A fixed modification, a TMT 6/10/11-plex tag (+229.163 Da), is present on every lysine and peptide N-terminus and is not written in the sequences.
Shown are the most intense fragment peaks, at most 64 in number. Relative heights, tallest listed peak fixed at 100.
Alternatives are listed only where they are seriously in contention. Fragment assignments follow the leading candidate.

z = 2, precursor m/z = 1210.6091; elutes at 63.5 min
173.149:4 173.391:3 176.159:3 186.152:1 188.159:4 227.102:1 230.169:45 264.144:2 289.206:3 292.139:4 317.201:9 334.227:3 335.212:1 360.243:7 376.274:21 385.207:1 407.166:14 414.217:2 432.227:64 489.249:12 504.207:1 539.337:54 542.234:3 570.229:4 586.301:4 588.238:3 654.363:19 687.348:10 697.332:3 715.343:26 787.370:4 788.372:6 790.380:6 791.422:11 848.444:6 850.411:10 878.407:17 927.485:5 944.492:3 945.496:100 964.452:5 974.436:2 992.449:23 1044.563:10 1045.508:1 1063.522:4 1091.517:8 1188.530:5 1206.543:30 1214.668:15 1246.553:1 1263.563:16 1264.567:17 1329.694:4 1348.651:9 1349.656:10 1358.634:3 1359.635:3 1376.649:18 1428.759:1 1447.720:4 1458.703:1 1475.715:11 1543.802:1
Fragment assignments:
* 227.102 = PE internal
* 230.169 = whole tag
* 289.206 = a1
* 292.139 = PGH internal
* 317.201 = b1
* 376.274 = y1
* 385.207 = VDGL internal
* 407.166 = PGHD internal
* 414.217 = b2-H2O
* 432.227 = b2
* 489.249 = b3
* 504.207 = PEYN internal
* 539.337 = y2
* 570.229 = PGHDY internal
* 586.301 = b4
* 654.363 = y3
* 687.348 = a5
* 697.332 = b5-H2O
* 715.343 = b5
* 791.422 = y4
* 848.444 = y5
* 850.411 = a6
* 878.407 = b6
* 927.485 = y6-H2O
* 945.496 = y6
* 964.452 = a7
* 974.436 = b7-H2O
* 992.449 = b7
* 1044.563 = y7
* 1063.522 = a8
* 1091.517 = b8
* 1188.530 = b9-H2O
* 1206.543 = b9
* 1214.668 = y9
* 1263.563 = b10
* 1264.567 = b10 M+1
* 1329.694 = y10
* 1348.651 = a11
* 1349.656 = a11 M+1
* 1358.634 = b11-H2O
* 1359.635 = b11-H2O M+1
* 1376.649 = b11
* 1428.759 = y11
* 1447.720 = a12
* 1475.715 = b12
ID: SDGPEYNVDGLVPGHDYK
Estimated probability: 99%
PTMs: only the fixed ones
Calculated monoisotopic mass: 2419.2061 Da
Mass error: -1.0 ppm
Intensity explained: 92%
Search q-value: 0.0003
Neutral mass: 2419.204 Da
Order taken from the database: none

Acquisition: Species: Drosophila melanogaster. Recorded for this sample: run type: fraction series; strain: w1118; material: thorax (skeletal muscle), male; mixed conditions: age 1 week and 8 weeks; fraction: 4. Proteolytic enzyme: trypsin. Spectra were acquired by HCD fragmentation; the instrument was Orbitrap Fusion.